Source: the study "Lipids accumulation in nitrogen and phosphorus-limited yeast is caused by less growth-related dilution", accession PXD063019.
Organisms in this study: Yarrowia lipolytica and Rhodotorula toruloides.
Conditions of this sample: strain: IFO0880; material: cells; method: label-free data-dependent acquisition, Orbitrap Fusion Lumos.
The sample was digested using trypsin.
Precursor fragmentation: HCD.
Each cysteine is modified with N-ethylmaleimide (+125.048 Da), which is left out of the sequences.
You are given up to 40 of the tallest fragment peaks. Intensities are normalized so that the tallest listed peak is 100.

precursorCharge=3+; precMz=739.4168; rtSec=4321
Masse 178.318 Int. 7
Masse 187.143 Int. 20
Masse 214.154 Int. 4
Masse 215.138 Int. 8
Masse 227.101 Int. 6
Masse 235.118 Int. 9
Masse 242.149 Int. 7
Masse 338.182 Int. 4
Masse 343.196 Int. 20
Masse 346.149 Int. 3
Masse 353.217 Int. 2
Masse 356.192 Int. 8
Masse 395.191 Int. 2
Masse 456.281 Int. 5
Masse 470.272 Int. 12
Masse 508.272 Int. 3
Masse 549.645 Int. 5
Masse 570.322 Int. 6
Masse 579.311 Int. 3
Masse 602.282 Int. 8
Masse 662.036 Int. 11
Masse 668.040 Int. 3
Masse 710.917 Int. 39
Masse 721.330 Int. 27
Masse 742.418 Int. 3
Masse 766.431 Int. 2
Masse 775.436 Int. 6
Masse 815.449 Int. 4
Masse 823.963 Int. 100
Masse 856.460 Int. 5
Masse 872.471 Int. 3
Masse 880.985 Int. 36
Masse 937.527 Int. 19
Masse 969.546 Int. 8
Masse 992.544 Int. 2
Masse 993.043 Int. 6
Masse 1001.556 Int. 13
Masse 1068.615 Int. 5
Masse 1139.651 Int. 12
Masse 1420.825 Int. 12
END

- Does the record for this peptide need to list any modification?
  No modification to report.

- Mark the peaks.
  y4 at 470.272, y7 +GSK at 742.418, y8 +N at 856.460, y9 +L at 969.546, y10 +V at 1068.615, y11 +A at 1139.651, y14 +PAI at 1420.825, y14 2+ at 710.917, y15 2+ +E at 775.436, y16 2+ +P at 823.963, y17 2+ +N at 880.985, y18 2+ +L at 937.527, y19 2+ +Q at 1001.556, y19 3+ at 668.040, b2 +TI at 215.138, b3 +Q at 343.196, b4 +L at 456.281, b5 +N at 570.322, y3-NH3 at 356.192, y15-H2O 2+ at 766.431, y16-NH3 2+ at 815.449, y17-NH3 2+ at 872.471, y19-H2O 2+ at 992.544, y19-NH3 2+ at 993.043, a2 at 187.143, int IQ-CO at 214.154, int PE at 227.101, int IQ at 242.149, int PAIA at 353.217, int PEPA at 395.191, int PEPAI at 508.272, int PEPAIA at 579.311

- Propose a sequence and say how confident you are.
  TIQLNPEPAIAVLNGSKPPTR
Confidence: 99%